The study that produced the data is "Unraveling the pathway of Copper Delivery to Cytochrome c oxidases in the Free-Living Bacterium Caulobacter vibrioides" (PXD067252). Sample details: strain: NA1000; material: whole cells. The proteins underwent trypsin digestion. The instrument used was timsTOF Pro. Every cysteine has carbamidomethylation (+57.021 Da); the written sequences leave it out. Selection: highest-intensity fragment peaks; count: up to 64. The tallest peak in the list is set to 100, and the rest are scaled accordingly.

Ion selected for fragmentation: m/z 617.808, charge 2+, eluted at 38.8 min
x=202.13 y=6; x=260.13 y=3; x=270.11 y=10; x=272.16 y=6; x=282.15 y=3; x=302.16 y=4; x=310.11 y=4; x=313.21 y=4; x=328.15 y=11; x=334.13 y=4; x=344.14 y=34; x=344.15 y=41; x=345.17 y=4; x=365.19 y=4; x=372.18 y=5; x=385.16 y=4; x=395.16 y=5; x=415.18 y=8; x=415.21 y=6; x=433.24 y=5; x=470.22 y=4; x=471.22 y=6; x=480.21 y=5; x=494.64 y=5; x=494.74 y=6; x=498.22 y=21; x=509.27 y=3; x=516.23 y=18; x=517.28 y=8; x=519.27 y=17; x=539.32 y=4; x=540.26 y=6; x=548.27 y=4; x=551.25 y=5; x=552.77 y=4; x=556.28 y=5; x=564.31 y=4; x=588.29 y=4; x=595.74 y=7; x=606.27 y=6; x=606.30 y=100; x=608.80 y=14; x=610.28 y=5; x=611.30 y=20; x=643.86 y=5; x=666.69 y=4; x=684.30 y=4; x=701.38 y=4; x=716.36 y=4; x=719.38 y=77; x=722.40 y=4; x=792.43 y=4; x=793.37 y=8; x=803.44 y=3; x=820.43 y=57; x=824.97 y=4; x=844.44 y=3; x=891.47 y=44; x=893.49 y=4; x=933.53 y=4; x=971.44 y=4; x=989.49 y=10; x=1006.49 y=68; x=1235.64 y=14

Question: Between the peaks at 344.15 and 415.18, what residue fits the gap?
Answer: The observed gap, 71.03, agrees with the residue mass of alanine (A), 71.04.

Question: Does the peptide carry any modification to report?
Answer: No, nothing to report.

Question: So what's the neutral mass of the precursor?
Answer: 1233.601 Da, from (m/z − 1.00728) × 2.

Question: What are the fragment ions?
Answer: 519.27 is y4; 606.30 is y5; 719.38 is y6; 820.43 is y7; 891.47 is y8; 1006.49 is y9; 344.15 is b3; 415.18 is b4; 516.23 is b5; 415.21 is y3-NH3; 588.29 is y5-H2O; 701.38 is y6-H2O; 494.74 is y9-H2O²⁺; 498.22 is b5-H2O; 611.30 is b6-H2O; 608.80 is precursor-H2O²⁺

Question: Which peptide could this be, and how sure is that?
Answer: {"DLDATLSSAWR": "99%"}

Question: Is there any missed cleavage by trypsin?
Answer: No missed sites.